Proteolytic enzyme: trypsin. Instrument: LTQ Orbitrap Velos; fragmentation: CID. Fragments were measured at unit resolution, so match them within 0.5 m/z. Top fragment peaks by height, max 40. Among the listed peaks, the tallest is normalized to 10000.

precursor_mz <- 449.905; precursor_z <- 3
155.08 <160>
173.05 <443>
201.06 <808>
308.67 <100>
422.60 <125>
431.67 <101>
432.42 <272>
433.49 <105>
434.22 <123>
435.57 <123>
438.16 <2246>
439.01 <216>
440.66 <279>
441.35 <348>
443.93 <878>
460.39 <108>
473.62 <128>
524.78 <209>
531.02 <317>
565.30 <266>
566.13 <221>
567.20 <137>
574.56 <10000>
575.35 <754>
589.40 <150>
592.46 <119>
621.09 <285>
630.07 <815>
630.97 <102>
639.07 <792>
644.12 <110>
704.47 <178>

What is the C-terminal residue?
Lysine, K.

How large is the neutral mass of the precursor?
Taking the proton mass 1.00728 off the m/z and then multiplying by 3 gives 1346.693 Da.

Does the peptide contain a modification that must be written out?
No, none to report.

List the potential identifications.
AESDKIDESLLK [0.99]

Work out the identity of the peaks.
y10++ at 574.56; y11++ at 639.07; b2 at 201.06; y10-H2O++ at 565.30; y11-H2O++ at 630.07; a2 at 173.05; p-H2O+++ at 443.93

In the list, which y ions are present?
y10 and y11.

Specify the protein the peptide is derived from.
Glycine--tRNA ligase beta subunit (glyS, Q182B8), residues 593 to 604.